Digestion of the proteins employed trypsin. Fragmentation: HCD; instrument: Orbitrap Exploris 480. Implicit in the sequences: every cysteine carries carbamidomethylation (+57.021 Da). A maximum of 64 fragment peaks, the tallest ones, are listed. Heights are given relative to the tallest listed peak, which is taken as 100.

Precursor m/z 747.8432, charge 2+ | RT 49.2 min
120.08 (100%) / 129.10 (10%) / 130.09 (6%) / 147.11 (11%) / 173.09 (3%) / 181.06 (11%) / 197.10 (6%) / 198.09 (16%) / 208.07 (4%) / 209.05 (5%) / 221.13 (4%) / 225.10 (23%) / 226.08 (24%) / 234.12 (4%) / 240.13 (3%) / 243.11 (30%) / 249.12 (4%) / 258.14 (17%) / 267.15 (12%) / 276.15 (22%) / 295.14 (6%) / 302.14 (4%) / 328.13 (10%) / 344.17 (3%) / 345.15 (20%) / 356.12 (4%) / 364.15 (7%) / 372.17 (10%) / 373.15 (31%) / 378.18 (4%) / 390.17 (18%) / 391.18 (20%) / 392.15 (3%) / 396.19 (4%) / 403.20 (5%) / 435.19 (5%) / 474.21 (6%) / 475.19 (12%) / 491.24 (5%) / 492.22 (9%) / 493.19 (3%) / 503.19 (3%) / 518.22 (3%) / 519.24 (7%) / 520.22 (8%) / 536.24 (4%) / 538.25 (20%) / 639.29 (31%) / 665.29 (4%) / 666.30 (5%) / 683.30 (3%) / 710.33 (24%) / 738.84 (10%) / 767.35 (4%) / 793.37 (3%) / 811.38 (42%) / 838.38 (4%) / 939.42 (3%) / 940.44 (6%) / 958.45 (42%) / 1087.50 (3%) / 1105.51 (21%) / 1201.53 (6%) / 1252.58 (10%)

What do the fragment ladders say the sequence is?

Charge 2+ and m/z 747.8432 put the neutral mass of the precursor at 1493.672 Da.

y series | from C-terminus | start H2O + H+ (19.018):
y1 147.11: +128.09 = K
y2 276.15: +129.04 = E
y3 391.18: +115.03 = D
y4 538.25: +147.07 = F
y5 639.29: +101.04 = T
y6 710.33: +71.04 = A
y7 811.38: +101.05 = T
y8 958.45: +147.07 = F
y9 1105.51: +147.06 = F
y10 1252.58: +147.07 = F
Remaining mass between the last y ion and MH+: 242.10 = perhaps N + Q (order unknown)

In the b series, reading runs from the N-terminus and begins at a proton (1.007):
b2 243.11: +242.10 = perhaps N + Q (order unknown)
b3 390.17: +147.06 = F

From these steps alone: {242.10}FFFTATFDEK.

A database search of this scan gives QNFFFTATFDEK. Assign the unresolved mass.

Gap 242.10 -> QN (242.102)
Peptide mass: 1493.683 Da (calculated).

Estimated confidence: 99%
Fragment assignments:
imm F	120.08
y8	958.45
y7	811.38
b3-NH3	373.15
y5	639.29
b2	243.11
b2-NH3	226.08
y6	710.33
b2-H2O	225.10
y2	276.15
y9	1105.51
y3	391.18
y4	538.25
b3	390.17
y2-H2O	258.14
int. FF-CO	267.15
y1	147.11
prec-H2O^2+	738.84
y1-H2O	129.10
y10	1252.58
b3-H2O	372.17
b4-NH3	520.22
b4-H2O	519.24
int. TFD	364.15
b10-H2O	1201.53
y8-H2O	940.44
y1-NH3	130.09
int. FF	295.14
b5-H2O	666.30
int. ATFD	435.19
int. FT-CO	221.13
b7-H2O	838.38
int. FFT	396.19
int. FT	249.12
b6-H2O	767.35
int. FFT-H2O	378.18
int. TA	173.09
b8-H2O	939.42
y7-H2O	793.37
int. FDE	392.15